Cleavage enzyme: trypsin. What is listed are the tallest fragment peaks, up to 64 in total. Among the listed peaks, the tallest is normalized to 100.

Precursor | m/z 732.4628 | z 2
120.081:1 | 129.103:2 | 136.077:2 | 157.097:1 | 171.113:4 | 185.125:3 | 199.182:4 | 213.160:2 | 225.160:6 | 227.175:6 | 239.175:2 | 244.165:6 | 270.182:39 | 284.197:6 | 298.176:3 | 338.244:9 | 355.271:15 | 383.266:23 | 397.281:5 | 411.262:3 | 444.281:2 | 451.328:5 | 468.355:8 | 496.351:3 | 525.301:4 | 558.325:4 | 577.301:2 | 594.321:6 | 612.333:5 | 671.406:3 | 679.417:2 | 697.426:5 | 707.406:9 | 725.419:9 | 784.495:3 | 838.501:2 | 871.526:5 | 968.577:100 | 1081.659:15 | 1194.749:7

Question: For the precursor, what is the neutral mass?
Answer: A neutral mass of 1462.911 Da follows from (m/z − 1.00728) × 2.

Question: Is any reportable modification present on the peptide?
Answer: None.

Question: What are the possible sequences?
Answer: LGVLLPSLLNSLPK
Estimated confidence: very high
Also possible: -

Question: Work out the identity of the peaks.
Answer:
129.103: y1-H2O
157.097: GV internal
171.113: b2
199.182: LL-CO internal
213.160: VL internal
227.175: LL internal
244.165: y2
270.182: b3
298.176: LPS internal
355.271: a4
383.266: b4
411.262: LLPS internal
444.281: y4
468.355: a5
496.351: b5
525.301: PSLLN internal
558.325: y5
612.333: PSLLNS internal
671.406: y6
784.495: y7
871.526: y8
968.577: y9
1081.659: y10
1194.749: y11

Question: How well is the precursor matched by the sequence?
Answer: The m/z should be 732.4634 in theory, so the error is -0.9 ppm.

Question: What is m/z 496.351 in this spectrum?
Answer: m/z 496.351, ion b5, the first 5 residues (LGVLL), charge 1+.

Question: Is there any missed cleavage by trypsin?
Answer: None were missed.